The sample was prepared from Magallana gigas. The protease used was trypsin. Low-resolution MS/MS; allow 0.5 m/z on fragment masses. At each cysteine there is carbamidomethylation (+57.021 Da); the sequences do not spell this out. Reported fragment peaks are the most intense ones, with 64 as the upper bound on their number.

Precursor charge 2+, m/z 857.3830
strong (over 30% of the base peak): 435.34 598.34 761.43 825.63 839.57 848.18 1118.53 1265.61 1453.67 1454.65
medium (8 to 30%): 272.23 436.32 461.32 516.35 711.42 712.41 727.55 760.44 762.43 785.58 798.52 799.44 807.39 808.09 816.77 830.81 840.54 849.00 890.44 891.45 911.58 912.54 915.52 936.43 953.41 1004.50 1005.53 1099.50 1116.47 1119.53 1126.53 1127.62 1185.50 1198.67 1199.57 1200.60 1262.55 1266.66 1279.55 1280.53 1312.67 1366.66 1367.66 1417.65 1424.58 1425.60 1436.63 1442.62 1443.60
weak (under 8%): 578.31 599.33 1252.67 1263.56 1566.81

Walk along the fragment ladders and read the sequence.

The neutral mass calculated from the precursor m/z 857.3830 and charge 2+ is 1712.751 Da.

y ladder from the C-terminus, baseline water + proton = 19.018:
y2 272.23: +253.21 = possibly P + R
y3 435.34: +163.11 = Y
y4 598.34: +163.00 = Y
y5 761.43: +163.09 = Y
y6 890.44: +129.01 = E
y7 1004.50: +114.06 = N
y8 1118.53: +114.03 = N
y9 1265.61: +147.08 = F
y10 1366.66: +101.05 = T
y11 1453.67: +87.01 = S
y12 1566.81: +113.14 = L/I
The last y ion falls 146.95 short of MH+, which corresponds to tentatively F, or M(+15.99)

b series, N-terminal residue first, counted from a proton (1.007):
b ion 953.41: +952.40 = an unread stretch
b ion 1116.47: +163.06 = Y
b ion 1279.55: +163.08 = Y
b ion 1442.62: +163.07 = Y
Step from the final b ion to the whole peptide (MH+ - H2O): 253.13 = possibly P + R

These singly charged ions give only part of the sequence: <146.95>LSTFNNEYYY<253.21>. L is written for L/I.

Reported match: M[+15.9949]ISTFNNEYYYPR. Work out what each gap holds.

M[+15.9949] accounts for the 146.95 gap (calc. 147.035).
PR accounts for the 253.21 gap (calc. 253.154).
The peptide's calculated mass is 1712.750 Da.

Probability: 99%
Fragment ions:
272.23: y2
435.34: y3
598.34: y4
761.43: y5
890.44: y6
1004.50: y7
1118.53: y8
1265.61: y9
1366.66: y10
1453.67: y11
727.55: y11 2+
1566.81: y12
953.41: b8
1116.47: b9
1279.55: b10
1442.62: b11
1436.63: y11-NH3
578.31: b5-H2O
807.39: b7-NH3
936.43: b8-NH3
1099.50: b9-NH3
1262.55: b10-NH3
1424.58: b11-H2O
1425.60: b11-NH3
848.18: parent-H2O 2+
436.32: y3 M+1
599.33: y4 M+1
762.43: y5 M+1
891.45: y6 M+1
1005.53: y7 M+1
1119.53: y8 M+1
1263.56: b10-NH3 M+1
1266.66: y9 M+1
1280.53: b10 M+1
1367.66: y10 M+1
1443.60: b11 M+1
1454.65: y11 M+1